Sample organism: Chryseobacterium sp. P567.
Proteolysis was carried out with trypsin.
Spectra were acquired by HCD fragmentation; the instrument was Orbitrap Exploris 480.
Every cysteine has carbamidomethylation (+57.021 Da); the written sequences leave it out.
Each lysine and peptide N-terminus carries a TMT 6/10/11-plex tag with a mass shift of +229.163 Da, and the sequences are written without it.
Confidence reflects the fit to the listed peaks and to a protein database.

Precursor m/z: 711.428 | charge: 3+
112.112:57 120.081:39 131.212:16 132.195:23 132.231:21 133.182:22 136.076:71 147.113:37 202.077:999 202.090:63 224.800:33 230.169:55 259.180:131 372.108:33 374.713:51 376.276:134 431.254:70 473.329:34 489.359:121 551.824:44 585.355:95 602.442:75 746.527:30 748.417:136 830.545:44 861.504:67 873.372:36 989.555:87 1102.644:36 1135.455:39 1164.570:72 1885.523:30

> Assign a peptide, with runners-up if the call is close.
GAVQYIQLAEEVLLK, 99%

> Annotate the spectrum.
136.08 imm Y, 230.17 tag ion, 376.28 y_1, 489.36 y_2, 585.36 b_4, 602.44 y_3, 748.42 b_5, 830.55 y_5, 861.50 b_6, 989.56 b_7, 1102.64 b_8